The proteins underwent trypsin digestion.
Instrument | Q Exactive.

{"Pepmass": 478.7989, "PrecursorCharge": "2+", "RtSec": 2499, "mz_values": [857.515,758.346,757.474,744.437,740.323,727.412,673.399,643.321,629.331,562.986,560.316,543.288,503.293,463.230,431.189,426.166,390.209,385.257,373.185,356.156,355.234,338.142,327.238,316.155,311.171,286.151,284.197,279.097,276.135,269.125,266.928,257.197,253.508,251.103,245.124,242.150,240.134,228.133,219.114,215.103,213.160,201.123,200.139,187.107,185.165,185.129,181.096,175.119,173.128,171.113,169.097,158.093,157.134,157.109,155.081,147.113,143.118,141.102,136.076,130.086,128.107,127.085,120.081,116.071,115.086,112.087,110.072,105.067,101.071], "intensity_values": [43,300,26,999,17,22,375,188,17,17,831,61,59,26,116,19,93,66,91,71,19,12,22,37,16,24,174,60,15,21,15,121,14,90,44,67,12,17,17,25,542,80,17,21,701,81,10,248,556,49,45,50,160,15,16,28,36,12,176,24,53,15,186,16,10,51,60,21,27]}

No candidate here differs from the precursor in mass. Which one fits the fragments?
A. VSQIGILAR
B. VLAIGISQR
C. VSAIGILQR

B: VLAIGISQR. Matched b and y ion counts: 3 for A, 9 for B and 3 for C.

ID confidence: 0.99
Fragment assignments: 101.071 = Imm-Q, 112.087 = Imm-R-NH3, 143.118 = internal-IG-CO, 157.109 = y1-H2O+, 157.134 = internal-LA-CO, 158.093 = y1-NH3+, 171.113 = internal-IG, 173.128 = internal-IS-CO, 175.119 = y1+, 185.129 = internal-LA, 185.165 = a2+, 201.123 = internal-IS, 213.160 = b2+, 242.150 = internal-AIG, 284.197 = b3+, 286.151 = y2-NH3+, 355.234 = internal-LAIG, 373.185 = y3-NH3+, 390.209 = y3+, 503.293 = y4+, 543.288 = y5-NH3+, 560.316 = y5+, 673.399 = y6+, 727.412 = y7-NH3+, 744.437 = y7+, 857.515 = y8+